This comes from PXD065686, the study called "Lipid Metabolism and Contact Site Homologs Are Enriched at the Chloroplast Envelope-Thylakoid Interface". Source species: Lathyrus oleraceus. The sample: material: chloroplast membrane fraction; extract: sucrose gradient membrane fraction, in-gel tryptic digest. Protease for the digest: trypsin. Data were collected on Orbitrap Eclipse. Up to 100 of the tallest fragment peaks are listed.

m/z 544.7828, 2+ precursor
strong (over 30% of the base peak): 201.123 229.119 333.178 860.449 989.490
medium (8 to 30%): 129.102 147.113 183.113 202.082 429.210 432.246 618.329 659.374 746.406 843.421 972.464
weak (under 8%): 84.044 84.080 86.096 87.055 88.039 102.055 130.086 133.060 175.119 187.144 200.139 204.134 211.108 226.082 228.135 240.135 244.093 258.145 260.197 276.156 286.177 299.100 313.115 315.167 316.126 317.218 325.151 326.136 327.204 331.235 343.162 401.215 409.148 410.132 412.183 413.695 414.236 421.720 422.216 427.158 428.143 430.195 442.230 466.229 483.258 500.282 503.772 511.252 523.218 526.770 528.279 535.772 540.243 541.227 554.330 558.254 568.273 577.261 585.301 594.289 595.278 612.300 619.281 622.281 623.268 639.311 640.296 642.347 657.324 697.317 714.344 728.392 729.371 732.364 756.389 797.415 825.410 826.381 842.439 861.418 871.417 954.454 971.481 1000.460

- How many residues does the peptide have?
  Residues: 10.

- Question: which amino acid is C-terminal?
  K, lysine.

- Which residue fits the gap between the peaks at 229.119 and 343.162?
  The step is 114.043; asparagine (N) has residue mass 114.043 and matches it.

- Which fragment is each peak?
  m/z 147.113: y1
m/z 276.156: y2
m/z 333.178: y3
m/z 432.246: y4
m/z 659.374: y6
m/z 746.406: y7
m/z 860.449: y8
m/z 989.490: y9
m/z 229.119: b2
m/z 343.162: b3
m/z 430.195: b4
m/z 657.324: b6
m/z 756.389: b7
m/z 129.102: y1-H2O
m/z 130.086: y1-NH3
m/z 258.145: y2-H2O
m/z 414.236: y4-H2O
m/z 642.347: y6-NH3
m/z 728.392: y7-H2O
m/z 842.439: y8-H2O
m/z 843.421: y8-NH3
m/z 421.720: y8-H2O^2
m/z 422.216: y8-NH3^2
m/z 971.481: y9-H2O
m/z 972.464: y9-NH3
m/z 211.108: b2-H2O
m/z 325.151: b3-H2O
m/z 326.136: b3-NH3
m/z 412.183: b4-H2O
m/z 639.311: b6-H2O
m/z 640.296: b6-NH3
m/z 201.123: a2
m/z 315.167: a3
m/z 200.139: int(NL-CO)
m/z 202.082: int(NS)
m/z 226.082: int(EN-H2O)
m/z 228.135: int(NL)
m/z 244.093: int(EN)
m/z 316.126: int(NSN)
m/z 327.204: int(NLV)
m/z 429.210: int(NSNL)
m/z 84.044: immonium E-H2O
m/z 84.080: immonium K-NH3
m/z 86.096: immonium L/I
m/z 87.055: immonium N
m/z 102.055: immonium E

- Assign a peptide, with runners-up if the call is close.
  VENSNLVGEK
Conf.: confident